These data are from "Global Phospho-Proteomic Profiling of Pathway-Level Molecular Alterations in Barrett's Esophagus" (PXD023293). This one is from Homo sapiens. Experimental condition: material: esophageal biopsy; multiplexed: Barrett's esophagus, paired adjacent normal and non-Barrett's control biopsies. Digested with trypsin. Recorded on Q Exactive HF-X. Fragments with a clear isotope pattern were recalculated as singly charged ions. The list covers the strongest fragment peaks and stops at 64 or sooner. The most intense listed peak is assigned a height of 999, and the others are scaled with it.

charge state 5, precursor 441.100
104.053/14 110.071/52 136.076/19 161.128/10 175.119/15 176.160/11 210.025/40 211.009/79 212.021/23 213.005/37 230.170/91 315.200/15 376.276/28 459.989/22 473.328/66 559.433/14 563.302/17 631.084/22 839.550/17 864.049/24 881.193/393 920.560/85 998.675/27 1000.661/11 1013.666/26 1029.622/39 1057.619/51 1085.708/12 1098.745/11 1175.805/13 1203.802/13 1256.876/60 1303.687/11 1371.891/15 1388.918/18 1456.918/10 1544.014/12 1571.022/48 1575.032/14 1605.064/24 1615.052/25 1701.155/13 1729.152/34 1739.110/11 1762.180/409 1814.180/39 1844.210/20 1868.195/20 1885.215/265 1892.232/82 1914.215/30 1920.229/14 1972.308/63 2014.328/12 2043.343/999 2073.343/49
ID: (+229.16)-K(+229.16)ATK(+229.16)SPAK(+229.16)PK(+229.16)
Confidence in the match: fairly high, 90%
Chemical formula: C87[13C]20H186N19[15N]5O23
Matched intensity: 10%
Bond coverage: 7 of 9
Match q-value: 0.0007
Source protein: Histone H1.5 (H1-5, P16401)
Protein positions: 185-194
Neutral mass: 2200.464 Da
Ion assignments:
ion	m/z
cleaved tag	230.170
y1	376.276
y2	473.328
a1	559.433
y5	998.675
y6	1085.708
a5	1175.805
b5	1203.802
b7	1371.891
y8	1544.014
y9	1615.052
a8	1701.155
b8	1729.152